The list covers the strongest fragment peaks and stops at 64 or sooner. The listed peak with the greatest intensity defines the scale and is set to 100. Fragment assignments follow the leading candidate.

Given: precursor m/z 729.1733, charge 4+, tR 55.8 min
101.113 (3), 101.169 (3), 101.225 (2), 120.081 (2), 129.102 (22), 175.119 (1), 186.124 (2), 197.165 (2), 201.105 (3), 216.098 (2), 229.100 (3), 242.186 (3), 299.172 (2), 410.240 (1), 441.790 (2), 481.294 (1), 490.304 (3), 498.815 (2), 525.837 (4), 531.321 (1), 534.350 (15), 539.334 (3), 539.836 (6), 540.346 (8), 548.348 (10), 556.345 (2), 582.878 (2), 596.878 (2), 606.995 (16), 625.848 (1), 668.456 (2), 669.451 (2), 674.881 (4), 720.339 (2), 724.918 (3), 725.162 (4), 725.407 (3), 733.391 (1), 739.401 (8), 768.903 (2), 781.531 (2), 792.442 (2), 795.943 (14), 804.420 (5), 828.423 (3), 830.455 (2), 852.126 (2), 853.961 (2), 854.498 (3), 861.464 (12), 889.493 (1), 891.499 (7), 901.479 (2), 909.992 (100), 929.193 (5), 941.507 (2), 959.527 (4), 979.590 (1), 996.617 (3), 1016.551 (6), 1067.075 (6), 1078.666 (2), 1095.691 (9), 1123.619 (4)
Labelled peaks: y1 (175.12), y7 (720.34), y12^2+ (674.88), y13^2+ (739.40), y14^2+ (795.94), y15^2+ (861.46), y16^2+ (909.99), y16^3+ (607.00), y17^2+ (959.53), y18^2+ (1016.55), y19^2+ (1067.08), y20^2+ (1123.62), y24^3+ (891.50), y25^3+ (929.19), b2 (242.19), b5 (540.35), b7 (781.53), b8^2+ (441.79), b9 (996.62), b9^2+ (498.82), b10 (1095.69), b10^2+ (548.35), b11^2+ (596.88), y16-17^2+ (901.48), b4-17 (410.24), b9-17 (979.59), b9-17^2+ (490.30), b10-17 (1078.67), b10-17^2+ (539.84), precursor-17^4+ (724.92), internal PM-28 (201.11), internal TN (216.10), internal PM (229.10), internal IGQ (299.17), F immonium (120.08), precursor-17^4+ isotope (725.16), precursor-17^4+ 2nd isotope (725.41)
Rank 1: KIGQLKLTNVPMLEVLRFICSNAGLR (confidence 99%)
Modifications: none
Chemical formula: C130H225N37O34S2
Calculated monoisotopic mass: 2912.6456 Da
Share of listed intensity explained: 74%
Backbone bonds with an ion: 14 of 25
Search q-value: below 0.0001
Protein match: Type II and III secretion system protein (Amuc_1098, B2UR39)
Residues: 376-401
Order taken from the database: G3-L5, V15-I19, C20-L25

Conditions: In terms of species, the sample is from Akkermansia muciniphila ATCC BAA-835. Sample conditions: strain: MucT (ATCC BAA-835); material: cells; medium: basal medium; treatment: vehicle control; time: 21 h. Cleavage enzyme: trypsin. For these measurements the instrument was Orbitrap Exploris 480 and fragmentation was done by HCD.